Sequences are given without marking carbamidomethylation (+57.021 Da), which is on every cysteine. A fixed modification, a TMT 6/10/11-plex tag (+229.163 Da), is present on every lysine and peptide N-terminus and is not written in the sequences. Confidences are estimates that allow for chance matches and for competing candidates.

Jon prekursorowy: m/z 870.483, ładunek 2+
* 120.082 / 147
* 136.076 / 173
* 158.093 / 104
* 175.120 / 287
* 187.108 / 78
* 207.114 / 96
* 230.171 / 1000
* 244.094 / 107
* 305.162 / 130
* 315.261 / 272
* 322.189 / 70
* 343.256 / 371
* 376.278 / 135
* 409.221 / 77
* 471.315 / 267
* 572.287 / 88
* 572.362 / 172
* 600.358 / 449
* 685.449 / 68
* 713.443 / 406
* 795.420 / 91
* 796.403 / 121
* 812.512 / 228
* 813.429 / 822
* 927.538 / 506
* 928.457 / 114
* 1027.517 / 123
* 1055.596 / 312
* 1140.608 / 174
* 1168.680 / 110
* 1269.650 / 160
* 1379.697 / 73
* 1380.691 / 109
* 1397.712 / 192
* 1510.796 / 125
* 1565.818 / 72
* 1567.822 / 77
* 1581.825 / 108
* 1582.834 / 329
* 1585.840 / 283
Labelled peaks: 175.120 -> y1, 322.189 -> y2, 409.221 -> y3, 572.287 -> y4, 813.429 -> y6, 928.457 -> y7, 1027.517 -> y8, 1140.608 -> y9, 1269.650 -> y10, 1397.712 -> y11, 343.256 -> b1, 471.315 -> b2, 600.358 -> b3, 713.443 -> b4, 812.512 -> b5, 927.538 -> b6, 1055.596 -> b7, 1168.680 -> b8, 158.093 -> y1-17, 305.162 -> y2-17, 795.420 -> y6-18, 796.403 -> y6-17, 1379.697 -> y11-18, 1380.691 -> y11-17, 315.261 -> a1, 572.362 -> a3, 685.449 -> a4, 244.094 -> internal DQ, 120.082 -> immonium F, 136.076 -> immonium Y, 230.171 -> cleaved tag
Likeliest peptide: LQELVDQLYSFR
P(correct): 99%
Chemical formula: C77[13C]4H127N18[15N]O23
Matched intensity: 85%
Bond coverage: 11 of 11
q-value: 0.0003
Source protein: Tetratricopeptide repeat protein 5 (TTC5, Q8N0Z6)
Observed mass: 1738.951 Da

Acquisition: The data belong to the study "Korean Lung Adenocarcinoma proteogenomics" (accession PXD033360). The sample was sourced from Homo sapiens. Recorded for this sample: material: lung tissue; clinical group: never-smoker lung adenocarcinoma without EGFR or ALK alteration; extract: tryptic peptides, high-pH reversed-phase fraction, global proteome; fraction: 22. The enzyme used for digestion was trypsin. The fragmentation method was HCD, and the measurements were made on Q Exactive.